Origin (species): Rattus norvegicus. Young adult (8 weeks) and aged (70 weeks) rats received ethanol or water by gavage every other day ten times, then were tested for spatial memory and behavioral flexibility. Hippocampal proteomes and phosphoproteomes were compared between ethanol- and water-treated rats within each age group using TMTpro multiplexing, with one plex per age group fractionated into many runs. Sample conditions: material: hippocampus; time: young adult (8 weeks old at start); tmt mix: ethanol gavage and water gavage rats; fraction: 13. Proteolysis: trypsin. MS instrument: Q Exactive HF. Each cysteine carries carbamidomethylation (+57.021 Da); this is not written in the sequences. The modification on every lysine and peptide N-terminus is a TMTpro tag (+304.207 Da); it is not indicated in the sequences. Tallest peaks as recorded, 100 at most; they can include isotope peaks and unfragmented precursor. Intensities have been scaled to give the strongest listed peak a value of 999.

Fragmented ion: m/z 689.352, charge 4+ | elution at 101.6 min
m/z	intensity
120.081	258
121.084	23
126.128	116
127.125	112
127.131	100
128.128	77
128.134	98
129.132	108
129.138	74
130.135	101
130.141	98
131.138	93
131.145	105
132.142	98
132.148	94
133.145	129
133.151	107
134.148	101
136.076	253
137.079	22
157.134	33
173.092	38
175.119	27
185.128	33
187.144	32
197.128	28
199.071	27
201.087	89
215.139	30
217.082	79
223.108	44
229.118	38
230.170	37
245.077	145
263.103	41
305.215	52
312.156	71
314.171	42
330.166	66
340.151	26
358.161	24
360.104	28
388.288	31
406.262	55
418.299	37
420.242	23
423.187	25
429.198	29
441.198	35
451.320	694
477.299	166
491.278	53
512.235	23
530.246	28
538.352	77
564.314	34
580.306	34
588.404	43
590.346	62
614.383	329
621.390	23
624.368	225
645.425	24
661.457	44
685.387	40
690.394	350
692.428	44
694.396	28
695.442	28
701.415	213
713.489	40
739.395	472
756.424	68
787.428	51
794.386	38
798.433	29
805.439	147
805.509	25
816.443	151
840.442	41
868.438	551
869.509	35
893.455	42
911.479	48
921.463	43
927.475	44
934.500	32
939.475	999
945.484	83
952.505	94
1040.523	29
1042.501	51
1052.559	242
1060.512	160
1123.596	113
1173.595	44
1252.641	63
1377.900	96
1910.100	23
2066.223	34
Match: TAFDEAIAELDTLN(deam)EDSYK
ID confidence: very high
Calculated monoisotopic mass: 2753.3780 Da | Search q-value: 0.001 | Species: Rattus norvegicus | Neutral mass: 2753.379 Da | Order not shown by the fragments: L10-T12
Peak annotations: 120.081: Imm-F, 121.084: Imm-F iso1, 126.128: reporter ion, 127.125: reporter ion, 127.131: reporter ion, 128.128: reporter ion, 128.134: reporter ion, 129.132: reporter ion, 129.138: reporter ion, 130.135: reporter ion, 130.141: reporter ion, 131.138: reporter ion, 131.145: reporter ion, 132.142: reporter ion, 132.148: reporter ion, 133.145: reporter ion, 133.151: reporter ion, 134.148: reporter ion, 136.076: Imm-Y, 137.079: Imm-Y iso1, 157.134: internal AI-CO, 173.092: internal EA-CO, 185.128: internal AI, 187.144: internal TL-CO, 197.128: internal TL-H2O, 199.071: internal DT-H2O, 201.087: internal EA, 215.139: internal TL, 217.082: internal DT, 229.118: internal LD, 245.077: internal DE, 263.103: internal FD, 305.215: cleaved tag, 312.156: internal LDT-H2O, 314.171: internal EAI, 330.166: internal LDT, 340.151: internal ELD-H2O, 358.161: internal ELD, 360.104: internal N(deam)ED, 406.262: b1, 429.198: internal DEAI, 451.320: y1, 477.299: b2, 614.383: y2, 624.368: b3, 701.415: y3, 739.395: b4, 798.433: y4-H2O, 816.443: y4, 840.442: a5, 868.438: b5, 911.479: a6, 921.463: b6-H2O, 927.475: y5-H2O, 939.475: b6, 945.484: y5, 1042.501: y6-H2O, 1052.559: b7, 1060.512: y6, 1123.596: b8, 1173.595: y7, 1252.641: b9